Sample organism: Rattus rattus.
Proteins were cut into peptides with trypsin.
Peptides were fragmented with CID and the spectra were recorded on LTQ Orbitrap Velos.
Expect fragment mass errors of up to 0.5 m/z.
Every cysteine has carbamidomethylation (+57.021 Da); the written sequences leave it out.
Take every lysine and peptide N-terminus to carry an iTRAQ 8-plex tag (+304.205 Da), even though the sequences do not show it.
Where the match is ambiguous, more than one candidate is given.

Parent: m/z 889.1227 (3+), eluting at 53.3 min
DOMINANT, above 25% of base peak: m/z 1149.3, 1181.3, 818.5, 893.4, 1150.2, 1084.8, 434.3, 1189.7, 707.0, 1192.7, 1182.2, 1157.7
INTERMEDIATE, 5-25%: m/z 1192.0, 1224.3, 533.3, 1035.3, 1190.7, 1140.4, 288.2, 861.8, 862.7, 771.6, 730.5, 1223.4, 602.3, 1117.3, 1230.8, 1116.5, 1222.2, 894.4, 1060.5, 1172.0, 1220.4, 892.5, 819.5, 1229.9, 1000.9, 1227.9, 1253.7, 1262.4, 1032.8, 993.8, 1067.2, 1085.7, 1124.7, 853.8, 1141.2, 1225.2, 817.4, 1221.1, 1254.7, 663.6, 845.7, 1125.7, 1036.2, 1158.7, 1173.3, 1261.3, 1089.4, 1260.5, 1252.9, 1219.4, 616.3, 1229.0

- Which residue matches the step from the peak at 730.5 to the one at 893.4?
  The gap equals 162.9 and corresponds to tyrosine (Y), which has a residue mass of 163.1.

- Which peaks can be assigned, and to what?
  288.2: y2, 602.3: y5, 730.5: y6, 893.4: y7, 663.6: y8 2+, 707.0: y9 2+, 771.6: y10 2+, 892.5: y12 2+, 993.8: y14 2+, 1067.2: y15 2+, 434.3: b1, 533.3: b2, 1124.7: b7, 1253.7: b8, 1032.8: b12 2+, 1089.4: b13 2+, 1189.7: b15 2+, 894.4: y7 iso1, 1254.7: b8 iso1

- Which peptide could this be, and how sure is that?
  EVM(+15.99)SDLEESKYQNAELR, probability 99%